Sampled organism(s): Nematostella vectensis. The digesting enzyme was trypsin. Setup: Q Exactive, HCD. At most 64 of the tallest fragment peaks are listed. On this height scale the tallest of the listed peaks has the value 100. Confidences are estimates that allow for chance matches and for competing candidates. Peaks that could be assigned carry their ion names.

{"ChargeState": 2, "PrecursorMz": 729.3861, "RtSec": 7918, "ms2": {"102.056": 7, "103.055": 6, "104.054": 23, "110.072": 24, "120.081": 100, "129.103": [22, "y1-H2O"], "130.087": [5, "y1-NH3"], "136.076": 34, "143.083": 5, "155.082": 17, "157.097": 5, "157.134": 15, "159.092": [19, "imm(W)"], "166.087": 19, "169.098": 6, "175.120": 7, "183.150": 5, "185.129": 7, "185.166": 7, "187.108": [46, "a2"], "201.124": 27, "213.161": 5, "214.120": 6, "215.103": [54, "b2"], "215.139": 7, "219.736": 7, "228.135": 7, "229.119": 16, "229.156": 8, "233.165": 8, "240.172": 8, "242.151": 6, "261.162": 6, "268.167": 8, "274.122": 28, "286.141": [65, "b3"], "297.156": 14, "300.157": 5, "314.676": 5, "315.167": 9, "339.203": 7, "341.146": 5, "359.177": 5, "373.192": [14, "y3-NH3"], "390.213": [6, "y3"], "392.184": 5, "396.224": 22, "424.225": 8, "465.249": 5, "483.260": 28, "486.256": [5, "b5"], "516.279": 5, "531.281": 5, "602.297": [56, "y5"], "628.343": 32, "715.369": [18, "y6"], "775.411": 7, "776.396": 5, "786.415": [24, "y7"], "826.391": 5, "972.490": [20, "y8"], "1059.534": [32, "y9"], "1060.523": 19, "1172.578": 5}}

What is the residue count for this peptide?
It has 13 residues.

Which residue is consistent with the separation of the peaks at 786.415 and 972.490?
The spacing of 186.075 matches tryptophan (W), whose residue mass is 186.079.

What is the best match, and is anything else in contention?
{"DVALSWALPDGWK": "90%"}